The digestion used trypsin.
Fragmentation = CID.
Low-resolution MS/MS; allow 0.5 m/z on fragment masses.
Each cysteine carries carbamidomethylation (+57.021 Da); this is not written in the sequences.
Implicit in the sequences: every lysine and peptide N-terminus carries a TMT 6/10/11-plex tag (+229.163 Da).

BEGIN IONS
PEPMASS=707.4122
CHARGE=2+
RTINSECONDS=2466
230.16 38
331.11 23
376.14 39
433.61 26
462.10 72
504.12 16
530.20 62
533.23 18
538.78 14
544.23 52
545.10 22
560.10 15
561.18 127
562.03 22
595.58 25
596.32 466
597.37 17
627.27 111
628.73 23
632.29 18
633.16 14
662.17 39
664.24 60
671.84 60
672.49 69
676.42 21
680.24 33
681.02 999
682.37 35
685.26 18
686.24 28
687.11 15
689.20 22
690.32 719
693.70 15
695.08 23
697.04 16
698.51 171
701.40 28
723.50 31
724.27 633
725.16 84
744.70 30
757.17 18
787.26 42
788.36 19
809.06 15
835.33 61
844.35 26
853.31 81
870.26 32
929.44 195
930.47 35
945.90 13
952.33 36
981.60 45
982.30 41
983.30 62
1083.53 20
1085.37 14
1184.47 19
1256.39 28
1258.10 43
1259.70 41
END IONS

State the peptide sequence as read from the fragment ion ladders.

The uncharged mass of the precursor at m/z 707.4122 (2+) is 1412.810 Da.

Series: y; read from: C-terminus; start: water plus a proton (19.018):
y1 376.14: +357.12 = K(+229.16)
y3 530.20: +154.06 = a mass that would fit G + P
y4 627.27: +97.07 = P
y5 724.27: +97.00 = P
y6 853.31: +129.04 = E
Taking the last y ion from MH+ leaves 560.51 = unidentified residues

b fragments, read from the N-terminus, starting with one proton (1.007):
b1 331.11: +330.10 = T with the terminal +229.16
b2 462.10: +130.99 = M
b3 561.18: +99.08 = V
b4 690.32: +129.14 = E
b5 787.26: +96.94 = P

Combined: TMVEPP[gap 154.06]K. These steps give only the mass of each gap.

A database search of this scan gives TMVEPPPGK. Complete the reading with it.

PG weighs 154.074, for the gap of 154.06.
Total: 1412.810 Da calculated, 1412.810 Da from the precursor.

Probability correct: 99%
Assigned peaks: b1+ (331.11) | y1+ (376.14) | b2+ (462.10) | y3+ (530.20) | a3+ (533.23) | b3+ (561.18) | b3+ iso1 (562.03) | y4+ (627.27) | b4+ (690.32) | precursor-H2O++ (698.51) | y5+ (724.27) | y5+ iso1 (725.16) | b5+ (787.26) | b5+ iso1 (788.36) | y6-H2O+ (835.33) | y6+ (853.31)